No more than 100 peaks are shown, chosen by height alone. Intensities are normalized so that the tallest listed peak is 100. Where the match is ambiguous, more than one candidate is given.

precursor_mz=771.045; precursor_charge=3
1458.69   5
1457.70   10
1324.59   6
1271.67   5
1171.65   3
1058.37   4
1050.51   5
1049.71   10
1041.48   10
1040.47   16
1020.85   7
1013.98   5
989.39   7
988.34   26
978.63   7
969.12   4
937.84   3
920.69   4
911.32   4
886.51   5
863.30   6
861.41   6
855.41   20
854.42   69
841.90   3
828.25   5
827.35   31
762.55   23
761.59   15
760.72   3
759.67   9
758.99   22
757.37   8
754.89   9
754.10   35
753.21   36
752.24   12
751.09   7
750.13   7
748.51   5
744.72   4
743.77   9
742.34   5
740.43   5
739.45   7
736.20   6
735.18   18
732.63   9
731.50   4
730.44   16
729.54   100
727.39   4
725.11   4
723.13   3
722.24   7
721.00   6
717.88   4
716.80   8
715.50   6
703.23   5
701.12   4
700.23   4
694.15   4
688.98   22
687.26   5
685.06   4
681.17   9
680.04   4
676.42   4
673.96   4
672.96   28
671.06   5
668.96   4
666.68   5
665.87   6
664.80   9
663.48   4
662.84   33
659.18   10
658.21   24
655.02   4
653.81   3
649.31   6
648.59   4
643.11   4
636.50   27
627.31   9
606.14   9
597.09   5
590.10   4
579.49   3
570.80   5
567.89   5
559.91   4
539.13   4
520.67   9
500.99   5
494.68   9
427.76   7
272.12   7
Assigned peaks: b14 2+ 729.54; y8 854.42; b16 2+ 827.35; b12 2+ 636.50; y6 658.21; y8 isotope 855.41; y10 1040.47; y20 2+ 1049.71; y6 isotope 659.18; y10 isotope 1041.48; b14 1457.70; b13 2+ 664.80; y10 2+ 520.67; b12-H2O 2+ 627.31; y7 757.37; y7-H2O 739.45; y18 2+ 978.63; y13 2+ 715.50; b14 isotope 1458.69; y19 2+ 1013.98; b12 1271.67; b19 2+ 969.12
First choice: NVAAGDKEPEFLGEPVPADEAR, probability 0.99
Mods: none
Molecular formula: C100H155N27O36
Bond coverage: 10 of 21
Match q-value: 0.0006
Measured neutral mass: 2310.113 Da

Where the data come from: Digested with trypsin. Fragment ions were generated by CID. Fragments were measured at unit resolution, so match them within 0.5 m/z.